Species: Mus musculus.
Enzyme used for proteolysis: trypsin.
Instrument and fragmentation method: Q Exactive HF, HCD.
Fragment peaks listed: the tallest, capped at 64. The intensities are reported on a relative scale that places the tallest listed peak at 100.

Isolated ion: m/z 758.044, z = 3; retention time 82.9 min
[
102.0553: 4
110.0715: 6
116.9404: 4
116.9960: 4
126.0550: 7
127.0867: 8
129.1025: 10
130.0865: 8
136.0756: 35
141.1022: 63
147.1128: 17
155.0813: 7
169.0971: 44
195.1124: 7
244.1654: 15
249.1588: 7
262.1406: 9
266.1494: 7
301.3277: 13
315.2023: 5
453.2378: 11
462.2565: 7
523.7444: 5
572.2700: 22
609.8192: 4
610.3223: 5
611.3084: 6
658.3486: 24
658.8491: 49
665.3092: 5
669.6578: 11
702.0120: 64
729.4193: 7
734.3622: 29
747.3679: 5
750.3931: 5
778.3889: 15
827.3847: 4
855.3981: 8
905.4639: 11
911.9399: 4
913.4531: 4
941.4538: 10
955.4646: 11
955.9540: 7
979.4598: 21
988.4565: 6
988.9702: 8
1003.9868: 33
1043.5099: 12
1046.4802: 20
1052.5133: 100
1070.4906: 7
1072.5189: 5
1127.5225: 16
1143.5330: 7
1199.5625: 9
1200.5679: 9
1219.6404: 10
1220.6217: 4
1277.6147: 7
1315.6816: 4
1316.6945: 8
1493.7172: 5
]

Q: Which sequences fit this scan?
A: APPPSLTDCIGTVDSRAESIDK - 0.99

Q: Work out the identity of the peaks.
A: 102.0553 = imm. E | 129.1025 = y1-H2O | 130.0865 = y1-NH3 | 141.1022 = a2 | 147.1128 = y1 | 169.0971 = b2 | 195.1124 = internal-PP | 262.1406 = y2 | 266.1494 = b3 | 453.2378 = y8++ | 462.2565 = y4 | 669.6578 = y19+++ | 702.0120 = y20+++ | 734.3622 = y21+++ | 747.3679 = y14++ | 855.3981 = y16++ | 905.4639 = y8 | 911.9399 = y17++ | 955.4646 = y18++ | 1003.9868 = y19++ | 1043.5099 = y20-H2O++ | 1052.5133 = b11 | 1220.6217 = y11 | 1277.6147 = y12 | 1493.7172 = y14